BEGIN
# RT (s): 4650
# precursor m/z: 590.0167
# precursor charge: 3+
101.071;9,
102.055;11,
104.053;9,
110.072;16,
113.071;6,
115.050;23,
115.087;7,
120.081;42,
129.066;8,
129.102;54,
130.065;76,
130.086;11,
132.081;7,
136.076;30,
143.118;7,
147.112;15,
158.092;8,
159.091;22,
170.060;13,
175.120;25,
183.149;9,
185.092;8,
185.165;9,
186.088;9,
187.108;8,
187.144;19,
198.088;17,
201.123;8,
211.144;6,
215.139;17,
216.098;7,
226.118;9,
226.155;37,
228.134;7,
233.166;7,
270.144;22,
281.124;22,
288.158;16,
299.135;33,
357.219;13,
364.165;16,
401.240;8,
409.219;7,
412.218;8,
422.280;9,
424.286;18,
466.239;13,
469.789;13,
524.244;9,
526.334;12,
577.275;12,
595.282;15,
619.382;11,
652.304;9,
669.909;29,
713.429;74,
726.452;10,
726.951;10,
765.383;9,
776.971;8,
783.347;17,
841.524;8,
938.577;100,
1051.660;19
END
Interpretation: (carb)-ATTITSVLPKPALVASR
Match probability: 0.99
Molecular formula: C78H138N22O24
Theoretical neutral mass: 1767.0254 Da
Matched intensity: 42%
Backbone bonds with an ion: 10 of 16
From protein: Carbamoyl-phosphate synthase [ammonia], mitochondrial (CPS1, P31327)
Residues: 403-419
Species: Homo sapiens
Stretches of unproven order: S6-V7, P11-S16
Peak assignments: 938.58 (y9) | 713.43 (y7) | 299.14 (b3-H2O) | 669.91 (y13^2+) | 175.12 (y1) | 115.05 (b1) | 270.14 (internal TSV-H2O) | 1051.66 (y10) | 198.09 (b2-H2O) | 288.16 (internal TSV) | 357.22 (y7^2+) | 469.79 (y9^2+) | 526.33 (y10^2+) | 619.38 (y12^2+) | 726.95 (y14^2+ 13C) | 726.45 (y14^2+) | 841.52 (y8) | 776.97 (y15^2+) | 401.24 (internal ITSV) | 412.22 (b4-H2O) | 158.09 (y1-NH3) | 216.10 (b2)

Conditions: Source organism: Homo sapiens. Conditions of this sample: material: liver tissue; method: LC-MS/MS, Q Exactive HF. Proteolysis was carried out with trypsin. Frag. method: HCD.